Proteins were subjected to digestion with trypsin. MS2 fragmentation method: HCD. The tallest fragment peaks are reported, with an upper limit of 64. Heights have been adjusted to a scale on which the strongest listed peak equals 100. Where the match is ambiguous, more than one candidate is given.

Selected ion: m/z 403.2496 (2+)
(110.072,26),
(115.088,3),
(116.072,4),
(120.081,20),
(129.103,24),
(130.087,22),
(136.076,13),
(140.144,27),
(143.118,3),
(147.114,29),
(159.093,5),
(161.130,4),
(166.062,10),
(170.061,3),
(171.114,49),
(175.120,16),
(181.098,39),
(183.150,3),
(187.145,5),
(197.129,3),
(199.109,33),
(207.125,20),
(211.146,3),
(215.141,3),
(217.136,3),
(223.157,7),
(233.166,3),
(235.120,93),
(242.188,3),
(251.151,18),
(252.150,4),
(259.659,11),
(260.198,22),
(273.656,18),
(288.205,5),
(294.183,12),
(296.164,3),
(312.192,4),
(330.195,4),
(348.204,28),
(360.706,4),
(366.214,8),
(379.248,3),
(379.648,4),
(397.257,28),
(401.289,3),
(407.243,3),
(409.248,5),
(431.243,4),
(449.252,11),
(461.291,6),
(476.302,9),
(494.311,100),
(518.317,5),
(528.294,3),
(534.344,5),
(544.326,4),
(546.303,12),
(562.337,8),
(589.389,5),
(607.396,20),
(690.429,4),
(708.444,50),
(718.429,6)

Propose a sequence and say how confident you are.
  PTLPHLK (near certain)

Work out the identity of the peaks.
* 147.114 = y1 +K
* 260.198 = y2 +L
* 397.257 = y3 +H
* 494.311 = y4 +P
* 607.396 = y5 +L
* 708.444 = y6 +T
* 199.109 = b2 +PT
* 312.192 = b3 +L
* 409.248 = b4 +P
* 546.303 = b5 +H
* 273.656 = b5²⁺
* 330.195 = b6²⁺ +L
* 129.103 = y1-H2O
* 130.087 = y1-NH3
* 242.188 = y2-H2O
* 379.248 = y3-H2O
* 476.302 = y4-H2O
* 690.429 = y6-H2O
* 181.098 = b2-H2O
* 294.183 = b3-H2O
* 528.294 = b5-H2O
* 171.114 = a2
* 183.150 = LP-CO internal
* 187.145 = TL-CO internal
* 197.129 = TL-H2O internal
* 207.125 = PH-CO internal
* 211.146 = LP internal
* 215.141 = TL internal
* 223.157 = HL-CO internal
* 235.120 = PH internal
* 251.151 = HL internal
* 348.204 = LPH internal
* 449.252 = TLPH internal
* 461.291 = LPHL internal
* 110.072 = imm H

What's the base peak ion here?
The peak at m/z 494.311 is assigned to y4, which represents the last 4 residues (PHLK), charge 1+.

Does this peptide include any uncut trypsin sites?
Zero.